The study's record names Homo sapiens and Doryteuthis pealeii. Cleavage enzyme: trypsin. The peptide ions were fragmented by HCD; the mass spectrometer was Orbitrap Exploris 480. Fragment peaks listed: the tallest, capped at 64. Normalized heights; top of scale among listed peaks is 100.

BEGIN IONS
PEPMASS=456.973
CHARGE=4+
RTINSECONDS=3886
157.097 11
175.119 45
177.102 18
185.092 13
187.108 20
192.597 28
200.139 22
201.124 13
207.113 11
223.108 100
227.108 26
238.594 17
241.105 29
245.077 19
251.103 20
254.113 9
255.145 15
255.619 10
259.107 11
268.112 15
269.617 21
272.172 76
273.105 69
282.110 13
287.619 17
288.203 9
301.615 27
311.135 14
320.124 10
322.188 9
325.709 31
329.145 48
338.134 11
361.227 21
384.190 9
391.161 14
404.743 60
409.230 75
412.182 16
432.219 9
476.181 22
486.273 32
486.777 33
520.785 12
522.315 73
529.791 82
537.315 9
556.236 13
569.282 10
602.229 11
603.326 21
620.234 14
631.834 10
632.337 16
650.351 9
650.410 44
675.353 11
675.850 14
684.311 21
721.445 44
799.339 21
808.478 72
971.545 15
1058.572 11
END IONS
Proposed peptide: PSSGM(ox)SGFSYSAKIHPR (almost certain, 99%)
Modifications: oxidation on M5
Monoisotopic mass: 1823.8625 Da
Share of listed intensity explained: 69%
Backbone bonds with an ion: 14 of 16
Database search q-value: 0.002
Observed mass: 1823.863 Da
Ions assigned:
175.12  y1
272.17  y2
409.23  y3
522.32  y4
650.41  y5
325.71  y5^2
721.45  y6
361.23  y6^2
808.48  y7
404.74  y7^2
971.55  y8
486.27  y8^2
1058.57  y9
529.79  y9^2
603.33  y10^2
631.83  y11^2
675.35  y12^2
185.09  b2
329.15  b4
476.18  b5
620.23  b7
255.15  y2-17
520.79  y9-18^2
254.11  b3-18
311.14  b4-18
412.18  b5-64
556.24  b7-64
602.23  b7-18
157.10  a2
200.14  internal AK
223.11  internal SY-28
251.10  internal SY
320.12  internal SYS-18
338.13  internal SYS
486.78  y8^2 isotope
675.85  y12^2 isotope